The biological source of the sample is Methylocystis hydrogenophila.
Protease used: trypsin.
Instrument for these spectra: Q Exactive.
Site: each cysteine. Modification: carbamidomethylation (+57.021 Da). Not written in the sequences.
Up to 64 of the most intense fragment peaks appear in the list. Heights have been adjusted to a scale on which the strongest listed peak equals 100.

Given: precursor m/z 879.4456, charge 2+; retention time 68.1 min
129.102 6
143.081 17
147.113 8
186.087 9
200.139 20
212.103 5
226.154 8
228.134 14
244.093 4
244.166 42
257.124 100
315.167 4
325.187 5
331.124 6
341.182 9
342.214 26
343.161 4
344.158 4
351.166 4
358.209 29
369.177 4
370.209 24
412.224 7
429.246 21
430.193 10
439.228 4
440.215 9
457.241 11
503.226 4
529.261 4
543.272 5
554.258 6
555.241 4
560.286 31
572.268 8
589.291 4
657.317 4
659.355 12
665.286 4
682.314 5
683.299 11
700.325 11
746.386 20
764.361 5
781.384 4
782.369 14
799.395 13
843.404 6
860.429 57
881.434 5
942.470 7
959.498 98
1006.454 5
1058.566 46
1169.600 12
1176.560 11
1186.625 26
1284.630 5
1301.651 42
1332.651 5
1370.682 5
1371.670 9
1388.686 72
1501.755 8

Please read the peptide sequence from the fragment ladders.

Precursor m/z 879.4456 at 2+ works out to 1756.877 Da neutral mass.

y-ion series, C-terminus onward, starting at 19.018 (water plus a proton):
y1 147.113: +128.095 = K
y2 244.166: +97.053 = P
y3 358.209: +114.043 = N
y4 429.246: +71.037 = A
y5 560.286: +131.040 = M
y6 659.355: +99.069 = V
y7 746.386: +87.031 = S
y8 860.429: +114.043 = N
y9 959.498: +99.069 = V
y10 1058.566: +99.068 = V
y11 1186.625: +128.059 = Q
y12 1301.651: +115.026 = D
y13 1388.686: +87.035 = S
y14 1501.755: +113.069 = L/I
From the last y ion to the intact peptide (MH+): 256.13 = a gap consistent with Q + Q

b ladder, starting at 1.007 for a proton, read from the N-terminus:
b2 143.081: +142.074 = a gap consistent with A + A
b3 257.124: +114.043 = N
b4 370.209: +113.085 = L/I
b5 457.241: +87.032 = S
b6 572.268: +115.027 = D
b7 700.325: +128.057 = Q
b8 799.395: +99.070 = V

Combined: [142.074 Da]NLSDQVVNSVMANPK. These steps give only the mass of each gap. Each L may be isoleucine.

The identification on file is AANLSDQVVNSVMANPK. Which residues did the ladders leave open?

142.074: AA, 142.074 by calculation
Peptide mass: 1756.878 Da (calculated).

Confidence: very strong, 99%
Peak identities:
- 147.113: y1
- 244.166: y2
- 358.209: y3
- 429.246: y4
- 560.286: y5
- 659.355: y6
- 746.386: y7
- 860.429: y8
- 959.498: y9
- 1058.566: y10
- 1186.625: y11
- 1301.651: y12
- 1388.686: y13
- 1501.755: y14
- 143.081: b2
- 257.124: b3
- 370.209: b4
- 457.241: b5
- 572.268: b6
- 700.325: b7
- 799.395: b8
- 129.102: y1-H2O
- 226.154: y2-H2O
- 341.182: y3-NH3
- 412.224: y4-NH3
- 843.404: y8-NH3
- 942.470: y9-NH3
- 1169.600: y11-NH3
- 1284.630: y12-NH3
- 1370.682: y13-H2O
- 439.228: b5-H2O
- 440.215: b5-NH3
- 554.258: b6-H2O
- 555.241: b6-NH3
- 682.314: b7-H2O
- 683.299: b7-NH3
- 781.384: b8-H2O
- 782.369: b8-NH3
- 881.434: b9-NH3
- 342.214: a4
- 186.087: int AN
- 200.139: int NL-CO
- 212.103: int NP
- 228.134: int NL
- 244.093: int DQ
- 315.167: int NLS
- 331.124: int SDQ
- 343.161: int DQV
- 430.193: int NLSD